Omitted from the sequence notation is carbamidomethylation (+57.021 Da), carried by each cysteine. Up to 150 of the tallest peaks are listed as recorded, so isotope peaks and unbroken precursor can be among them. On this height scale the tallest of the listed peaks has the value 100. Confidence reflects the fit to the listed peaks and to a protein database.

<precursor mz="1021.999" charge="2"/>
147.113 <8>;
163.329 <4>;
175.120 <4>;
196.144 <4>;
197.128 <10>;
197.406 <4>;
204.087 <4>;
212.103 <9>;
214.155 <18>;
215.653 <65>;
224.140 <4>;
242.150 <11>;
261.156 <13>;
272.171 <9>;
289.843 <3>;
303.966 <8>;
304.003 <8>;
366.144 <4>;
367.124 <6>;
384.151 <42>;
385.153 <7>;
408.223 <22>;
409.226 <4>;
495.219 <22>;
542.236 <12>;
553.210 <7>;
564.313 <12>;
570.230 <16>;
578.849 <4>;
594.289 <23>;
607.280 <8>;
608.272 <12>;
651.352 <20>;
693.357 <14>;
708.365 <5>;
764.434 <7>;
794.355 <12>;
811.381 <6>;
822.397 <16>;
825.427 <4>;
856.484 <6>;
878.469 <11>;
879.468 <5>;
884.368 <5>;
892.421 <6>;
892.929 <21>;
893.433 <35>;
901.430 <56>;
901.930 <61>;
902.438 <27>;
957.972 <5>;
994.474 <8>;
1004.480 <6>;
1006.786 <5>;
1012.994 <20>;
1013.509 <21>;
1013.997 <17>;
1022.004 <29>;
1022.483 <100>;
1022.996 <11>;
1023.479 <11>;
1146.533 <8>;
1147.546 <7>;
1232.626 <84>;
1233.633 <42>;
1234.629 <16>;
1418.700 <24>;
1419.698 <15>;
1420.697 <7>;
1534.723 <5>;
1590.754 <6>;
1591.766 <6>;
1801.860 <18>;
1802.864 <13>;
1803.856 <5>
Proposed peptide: QLPNGDWPQENISGVFNK (99%)
Share of listed intensity explained: 57%
Bonds covered: 12 of 17
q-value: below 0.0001
From protein: Lanosterol synthase (LSS, P84466)
Species: Bos taurus
Neutral mass: 2041.983 Da
Order not shown by the fragments: P3-N4, G5-D6, P8-E10, G14-V15
Fragment annotation: 147.113 [y1] | 212.103 [int. PN] | 214.155 [a2] | 224.140 [b2-H2O] | 242.150 [b2] | 261.156 [y2] | 384.151 [int. PNGD] | 385.153 [int. PNGD iso1] | 408.223 [y3] | 409.226 [y3 iso1] | 564.313 [y5] | 570.230 [int. PNGDW] | 607.280 [b6-H2O] | 608.272 [b6-NH3] | 651.352 [y6] | 764.434 [y7] | 794.355 [b7-NH3] | 811.381 [b7] | 878.469 [y8] | 879.468 [y8 iso1] | 892.421 [y16-H2O++] | 901.430 [y16++] | 901.930 [y16++ iso1] | 902.438 [y16++ iso2] | 957.972 [y17++] | 1012.994 [precursor-H2O++] | 1022.004 [precursor++] | 1232.626 [y11] | 1233.633 [y11 iso1] | 1234.629 [y11 iso2] | 1418.700 [y12] | 1419.698 [y12 iso1] | 1420.697 [y12 iso2] | 1590.754 [y14] | 1591.766 [y14 iso1] | 1801.860 [y16] | 1802.864 [y16 iso1] | 1803.856 [y16 iso2]

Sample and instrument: The origin of the sample is Bos taurus. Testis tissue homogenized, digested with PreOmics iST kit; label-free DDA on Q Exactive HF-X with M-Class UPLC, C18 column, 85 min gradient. Recorded for this sample: material: testes parenchyma. The peptides result from digestion with trypsin. Ions fragmented via HCD.